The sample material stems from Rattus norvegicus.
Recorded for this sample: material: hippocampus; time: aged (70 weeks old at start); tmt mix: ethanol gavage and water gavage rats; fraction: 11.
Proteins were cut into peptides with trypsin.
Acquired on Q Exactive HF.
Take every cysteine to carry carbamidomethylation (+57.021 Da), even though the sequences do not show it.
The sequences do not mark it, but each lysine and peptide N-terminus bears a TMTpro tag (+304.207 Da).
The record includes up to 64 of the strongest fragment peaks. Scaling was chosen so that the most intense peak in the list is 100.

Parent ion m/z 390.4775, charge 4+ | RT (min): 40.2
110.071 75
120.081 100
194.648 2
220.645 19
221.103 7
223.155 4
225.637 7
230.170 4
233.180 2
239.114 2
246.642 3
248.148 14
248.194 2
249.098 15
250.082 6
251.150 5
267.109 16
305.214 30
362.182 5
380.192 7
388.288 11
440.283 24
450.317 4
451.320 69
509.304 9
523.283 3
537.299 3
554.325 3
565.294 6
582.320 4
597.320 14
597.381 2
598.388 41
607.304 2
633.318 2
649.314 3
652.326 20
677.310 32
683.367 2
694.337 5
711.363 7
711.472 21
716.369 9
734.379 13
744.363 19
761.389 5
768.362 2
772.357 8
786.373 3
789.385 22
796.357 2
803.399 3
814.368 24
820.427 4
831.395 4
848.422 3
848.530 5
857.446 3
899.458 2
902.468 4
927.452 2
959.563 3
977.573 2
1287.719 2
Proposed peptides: {"NYEHLFK": "confident"}
PTMs: only the fixed ones
Formula: C61[13C]14H113N13[15N]4O18
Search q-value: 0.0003
Annotated peaks:
* 120.081 = immonium F
* 110.071 = immonium H
* 451.320 = y1
* 598.388 = y2
* 305.214 = whole tag
* 711.472 = y3
* 267.109 = int. EH
* 249.098 = int. EH-H2O
* 711.363 = b3
* 380.192 = int. EHL
* 565.294 = b2-NH3
* 251.150 = int. HL
* 694.337 = b3-NH3
* 848.530 = y4
* 362.182 = int. EHL-H2O
* 223.155 = int. HL-CO
* 820.427 = a4
* 831.395 = b4-NH3
* 582.320 = b2
* 554.325 = a2
* 848.422 = b4
* 959.563 = y5-H2O
* 977.573 = y5
* 239.114 = int. EH-CO
* 683.367 = a3